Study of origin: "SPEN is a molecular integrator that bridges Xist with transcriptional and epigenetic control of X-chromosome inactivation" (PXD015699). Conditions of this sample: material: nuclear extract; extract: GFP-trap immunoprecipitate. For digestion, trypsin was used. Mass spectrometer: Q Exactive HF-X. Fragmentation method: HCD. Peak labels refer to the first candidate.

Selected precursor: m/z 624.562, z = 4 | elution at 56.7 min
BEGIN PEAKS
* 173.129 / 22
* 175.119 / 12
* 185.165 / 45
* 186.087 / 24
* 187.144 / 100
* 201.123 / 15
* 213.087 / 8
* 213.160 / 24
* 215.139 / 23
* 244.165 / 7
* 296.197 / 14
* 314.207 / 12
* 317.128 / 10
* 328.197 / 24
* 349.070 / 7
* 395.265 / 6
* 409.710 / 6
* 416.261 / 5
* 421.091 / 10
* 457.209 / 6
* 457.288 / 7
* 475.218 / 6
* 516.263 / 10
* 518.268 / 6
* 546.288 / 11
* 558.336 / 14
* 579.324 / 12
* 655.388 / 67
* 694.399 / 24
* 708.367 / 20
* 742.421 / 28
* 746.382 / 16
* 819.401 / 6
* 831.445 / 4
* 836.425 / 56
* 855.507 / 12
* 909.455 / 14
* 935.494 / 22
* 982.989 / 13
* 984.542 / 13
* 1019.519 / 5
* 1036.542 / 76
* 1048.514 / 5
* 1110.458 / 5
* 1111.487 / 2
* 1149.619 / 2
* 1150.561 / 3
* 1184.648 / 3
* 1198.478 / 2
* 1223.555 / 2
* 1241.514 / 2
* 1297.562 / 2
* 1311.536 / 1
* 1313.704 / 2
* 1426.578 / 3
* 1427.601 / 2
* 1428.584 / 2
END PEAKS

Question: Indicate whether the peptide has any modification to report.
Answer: No, there is none to report.

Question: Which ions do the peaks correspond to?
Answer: 187.144 [a2] | 655.388 [y6] | 742.421 [y7] | 328.197 [y6++] | 215.139 [b2] | 558.336 [y5] | 909.455 [y17++] | 982.989 [y18++] | 984.542 [y9] | 855.507 [y8] | 317.128 [int(ANM)] | 457.288 [y4] | 244.165 [y2] | 1048.514 [y19++] | 1313.704 [y12]

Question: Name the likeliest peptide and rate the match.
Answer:
- TIANMFGSCEKETVELSPTGRPK (confidence 99%)
Likely interfering peptide: VITVQEYLQR (2+), giving 175.119 [y1] | 213.160 [b2] | 314.207 [b3] | 416.261 [y3] | 579.324 [y4] | 708.367 [y5] | 836.425 [y6] | 935.494 [y7] | 1036.542 [y8] | 1149.619 [y9]